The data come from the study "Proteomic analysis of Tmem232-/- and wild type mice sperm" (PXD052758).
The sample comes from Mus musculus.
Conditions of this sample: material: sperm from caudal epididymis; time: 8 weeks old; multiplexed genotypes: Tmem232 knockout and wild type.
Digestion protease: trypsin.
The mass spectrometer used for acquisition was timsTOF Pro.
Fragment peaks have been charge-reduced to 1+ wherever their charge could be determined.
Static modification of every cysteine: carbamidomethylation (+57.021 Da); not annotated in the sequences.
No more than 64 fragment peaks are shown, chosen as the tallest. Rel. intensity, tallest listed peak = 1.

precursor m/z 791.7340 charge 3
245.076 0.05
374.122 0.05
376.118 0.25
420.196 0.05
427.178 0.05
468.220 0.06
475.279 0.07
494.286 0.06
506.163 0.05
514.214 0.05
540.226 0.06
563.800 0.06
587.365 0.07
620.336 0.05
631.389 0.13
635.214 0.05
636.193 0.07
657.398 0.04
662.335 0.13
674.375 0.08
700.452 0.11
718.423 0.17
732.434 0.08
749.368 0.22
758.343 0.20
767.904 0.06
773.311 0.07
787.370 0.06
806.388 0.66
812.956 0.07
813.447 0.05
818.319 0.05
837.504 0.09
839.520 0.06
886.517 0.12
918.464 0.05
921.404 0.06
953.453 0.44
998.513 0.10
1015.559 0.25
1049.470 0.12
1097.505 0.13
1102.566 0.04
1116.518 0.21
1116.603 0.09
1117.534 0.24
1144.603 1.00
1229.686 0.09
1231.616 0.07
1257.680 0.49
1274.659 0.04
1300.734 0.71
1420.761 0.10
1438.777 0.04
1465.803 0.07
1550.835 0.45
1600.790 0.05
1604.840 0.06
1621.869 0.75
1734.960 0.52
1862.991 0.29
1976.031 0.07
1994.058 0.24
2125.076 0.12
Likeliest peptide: GPLLHISPAEELYFGSIESGEK
Match confidence: 90%
Mods: none
Elemental formula: C108H165N25O35
Theoretical neutral mass: 2372.1900 Da
Precursor mass error: -4.1 ppm
Matched intensity: 41%
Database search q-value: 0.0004
Precursor neutral mass: 2372.180 Da
Order not fixed by the main ion series: G1-I6, P8-A9, I17-K22
Marked peaks:
ion	m/z
y9-18^2	468.220
b11-18^2	563.800
b12-18^2	620.336
b6	631.389
y6	662.335
b7	718.423
y7	749.368
y8	806.388
b9	886.517
y9	953.453
b10	1015.559
y10	1116.518
a11	1116.603
b11	1144.603
a12	1229.686
b12	1257.680
b13	1420.761